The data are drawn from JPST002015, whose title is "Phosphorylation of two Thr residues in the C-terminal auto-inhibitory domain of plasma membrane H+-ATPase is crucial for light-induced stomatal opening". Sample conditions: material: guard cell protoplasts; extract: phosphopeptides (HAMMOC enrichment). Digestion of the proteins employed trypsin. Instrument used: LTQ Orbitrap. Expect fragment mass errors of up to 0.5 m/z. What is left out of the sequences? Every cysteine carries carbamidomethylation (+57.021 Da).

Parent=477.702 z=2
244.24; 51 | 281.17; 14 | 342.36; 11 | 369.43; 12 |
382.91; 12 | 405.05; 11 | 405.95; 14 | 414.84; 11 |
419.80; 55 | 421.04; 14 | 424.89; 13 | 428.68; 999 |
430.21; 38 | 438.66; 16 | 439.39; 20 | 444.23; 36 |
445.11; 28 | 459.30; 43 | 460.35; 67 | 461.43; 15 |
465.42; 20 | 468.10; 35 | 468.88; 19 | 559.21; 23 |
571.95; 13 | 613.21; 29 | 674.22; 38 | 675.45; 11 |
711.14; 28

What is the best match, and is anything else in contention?
S[+79.9663]LDEWPK
Confidence: 98%

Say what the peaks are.
y2 (244.24), y3 (430.21), y4 (559.21), y5 (674.22), b5 (711.14), b5-H3PO4 (613.21), precursor-H3PO4++ (428.68)

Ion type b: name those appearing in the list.
b5.

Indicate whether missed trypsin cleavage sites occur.
None.

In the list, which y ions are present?
y2, y3, y4 and y5.